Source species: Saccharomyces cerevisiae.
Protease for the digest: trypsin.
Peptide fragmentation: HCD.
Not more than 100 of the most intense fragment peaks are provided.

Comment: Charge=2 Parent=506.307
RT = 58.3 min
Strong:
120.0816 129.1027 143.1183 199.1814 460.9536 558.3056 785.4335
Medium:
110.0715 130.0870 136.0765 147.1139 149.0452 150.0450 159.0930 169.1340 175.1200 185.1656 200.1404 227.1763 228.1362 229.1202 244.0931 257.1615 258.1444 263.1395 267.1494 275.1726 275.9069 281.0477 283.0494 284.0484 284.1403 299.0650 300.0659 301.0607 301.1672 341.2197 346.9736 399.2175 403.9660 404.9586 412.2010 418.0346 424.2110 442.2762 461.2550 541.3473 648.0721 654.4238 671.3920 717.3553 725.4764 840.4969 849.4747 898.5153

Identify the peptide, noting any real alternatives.
LINLPWQK
Certainty: secure, 99%

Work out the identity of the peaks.
y4 (558.3056), a2 (199.1814), y1-H2O (129.1027), y6 (785.4335), b3 (341.2197), y2 (275.1726), int. PWQ (412.2010), y2-NH3 (258.1444), b2 (227.1763), y1 (147.1139), y3 (461.2550), immonium W (159.0930), y2-H2O (257.1615), y7 (898.5153), y1-NH3 (130.0870), y5 (671.3920)

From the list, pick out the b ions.
b2 and b3.